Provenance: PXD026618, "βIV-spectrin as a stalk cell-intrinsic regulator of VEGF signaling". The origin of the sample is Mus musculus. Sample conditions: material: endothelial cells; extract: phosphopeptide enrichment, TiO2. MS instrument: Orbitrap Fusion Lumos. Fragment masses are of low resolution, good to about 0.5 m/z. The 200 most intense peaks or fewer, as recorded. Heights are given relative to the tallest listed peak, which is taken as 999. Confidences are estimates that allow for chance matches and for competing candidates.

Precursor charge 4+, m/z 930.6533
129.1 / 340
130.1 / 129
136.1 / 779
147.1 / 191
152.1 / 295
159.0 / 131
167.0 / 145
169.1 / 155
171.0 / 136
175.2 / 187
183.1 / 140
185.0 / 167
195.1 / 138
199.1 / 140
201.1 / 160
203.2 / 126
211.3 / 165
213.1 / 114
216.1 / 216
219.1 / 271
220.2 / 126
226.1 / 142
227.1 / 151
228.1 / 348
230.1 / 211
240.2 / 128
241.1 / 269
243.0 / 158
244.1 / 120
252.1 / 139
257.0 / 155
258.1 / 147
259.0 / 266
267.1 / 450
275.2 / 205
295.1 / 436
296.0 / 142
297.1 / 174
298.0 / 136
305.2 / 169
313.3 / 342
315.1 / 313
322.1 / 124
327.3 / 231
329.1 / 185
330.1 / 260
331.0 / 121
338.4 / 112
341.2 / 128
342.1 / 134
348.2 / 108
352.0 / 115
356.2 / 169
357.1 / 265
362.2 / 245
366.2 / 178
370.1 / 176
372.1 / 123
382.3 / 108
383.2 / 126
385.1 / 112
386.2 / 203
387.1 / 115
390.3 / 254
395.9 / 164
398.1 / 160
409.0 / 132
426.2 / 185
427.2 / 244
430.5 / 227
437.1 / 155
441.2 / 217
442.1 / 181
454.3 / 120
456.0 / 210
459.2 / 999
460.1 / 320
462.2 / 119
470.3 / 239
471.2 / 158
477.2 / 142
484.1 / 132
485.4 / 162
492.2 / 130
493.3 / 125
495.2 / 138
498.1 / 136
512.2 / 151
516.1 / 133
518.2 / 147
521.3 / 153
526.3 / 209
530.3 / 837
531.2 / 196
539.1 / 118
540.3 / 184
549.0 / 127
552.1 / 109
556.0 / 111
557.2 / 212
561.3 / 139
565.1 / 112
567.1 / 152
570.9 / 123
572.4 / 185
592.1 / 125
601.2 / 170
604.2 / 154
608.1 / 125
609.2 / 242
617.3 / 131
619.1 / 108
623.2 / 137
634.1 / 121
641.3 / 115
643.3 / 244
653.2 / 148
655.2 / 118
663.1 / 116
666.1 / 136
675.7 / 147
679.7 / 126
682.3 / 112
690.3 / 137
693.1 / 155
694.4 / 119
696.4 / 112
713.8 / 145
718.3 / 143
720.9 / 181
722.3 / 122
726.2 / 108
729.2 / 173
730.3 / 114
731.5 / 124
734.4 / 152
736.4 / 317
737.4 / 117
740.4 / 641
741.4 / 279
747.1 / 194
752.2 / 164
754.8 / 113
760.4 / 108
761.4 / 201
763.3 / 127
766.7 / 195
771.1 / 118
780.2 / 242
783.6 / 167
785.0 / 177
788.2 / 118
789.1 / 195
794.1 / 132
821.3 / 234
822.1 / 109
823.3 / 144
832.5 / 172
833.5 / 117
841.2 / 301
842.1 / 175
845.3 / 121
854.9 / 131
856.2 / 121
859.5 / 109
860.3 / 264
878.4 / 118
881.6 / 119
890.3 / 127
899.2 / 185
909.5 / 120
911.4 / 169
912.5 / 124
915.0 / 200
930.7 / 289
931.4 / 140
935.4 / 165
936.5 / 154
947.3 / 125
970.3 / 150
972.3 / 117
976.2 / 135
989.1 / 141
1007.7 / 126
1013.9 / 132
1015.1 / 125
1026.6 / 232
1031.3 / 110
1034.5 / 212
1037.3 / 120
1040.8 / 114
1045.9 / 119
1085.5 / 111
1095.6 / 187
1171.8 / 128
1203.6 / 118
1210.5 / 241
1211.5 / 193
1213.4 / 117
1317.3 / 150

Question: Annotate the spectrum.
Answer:
mz,ion
147.1,y1
275.2,y2
362.2,y3
459.2,y4
530.3,y5
643.3,y6
740.4,y7
1026.6,y10
736.4,y13++
295.1,b2
366.2,b3
495.2,b4
609.2,b5
878.4,b8
935.4,b9
1034.5,b10
129.1,y1-H2O
1210.5,y12-H3PO4
477.2,b4-H2O
267.1,a2
136.1,immonium Y
460.1,y4 iso1
531.2,y5 iso1
741.4,y7 iso1
1211.5,y12-H3PO4 iso1

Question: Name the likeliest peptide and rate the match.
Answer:
1. YMAENPTAGVVQEEEEDNLEYDS[+79.9663]DGNPIAPSKK (very likely, 85%)
2. YMAENPTAGVVQEEEEDNLEY[+79.9663]DSDGNPIAPSKK (long shot, 10%)

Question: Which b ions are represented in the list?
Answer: b2, b3, b4, b5, b8, b9 and b10.

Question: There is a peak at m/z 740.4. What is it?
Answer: Peak at m/z 740.4, assigned y7: the last 7 residues (PIAPSKK), charge 1+.

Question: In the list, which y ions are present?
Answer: y1, y2, y3, y4, y5, y6, y7, y10 and y13.